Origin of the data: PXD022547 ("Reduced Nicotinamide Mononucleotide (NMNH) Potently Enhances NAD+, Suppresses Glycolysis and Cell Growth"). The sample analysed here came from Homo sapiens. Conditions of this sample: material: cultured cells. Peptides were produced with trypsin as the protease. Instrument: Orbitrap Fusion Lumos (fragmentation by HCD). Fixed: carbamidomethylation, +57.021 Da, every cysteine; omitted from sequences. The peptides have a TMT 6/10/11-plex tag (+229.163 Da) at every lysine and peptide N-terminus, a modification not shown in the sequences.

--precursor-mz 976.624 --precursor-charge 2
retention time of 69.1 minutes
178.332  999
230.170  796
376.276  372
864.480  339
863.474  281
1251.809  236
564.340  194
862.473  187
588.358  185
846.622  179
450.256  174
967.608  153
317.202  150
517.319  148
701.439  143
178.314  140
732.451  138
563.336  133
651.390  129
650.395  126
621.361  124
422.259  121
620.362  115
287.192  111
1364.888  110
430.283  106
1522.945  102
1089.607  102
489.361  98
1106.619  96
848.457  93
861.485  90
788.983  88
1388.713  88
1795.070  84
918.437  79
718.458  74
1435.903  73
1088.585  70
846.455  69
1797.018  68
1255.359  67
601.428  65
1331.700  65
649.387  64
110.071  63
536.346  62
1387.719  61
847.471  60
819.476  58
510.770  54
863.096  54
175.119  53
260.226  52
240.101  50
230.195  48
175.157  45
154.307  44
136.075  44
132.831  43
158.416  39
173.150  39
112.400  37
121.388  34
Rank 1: SLSAIYLEKLK, probability 0.99
Molecular formula: C83[13C]12H161N16[15N]3O23
Bonds covered: 8 of 10
Neutral mass: 1951.233 Da
Matched peaks: 230.170 [intact tag], 376.276 [y1], 1251.809 [y6], 588.358 [b4], 846.622 [y3], 967.608 [parent-H2O++], 317.202 [b1], 517.319 [b3], 701.439 [b5], 732.451 [b9++], 1364.888 [y7], 430.283 [b2], 1522.945 [y9], 489.361 [y2], 1106.619 [b8], 788.983 [b10++], 718.458 [y8++], 1435.903 [y8], 136.075 [immonium Y]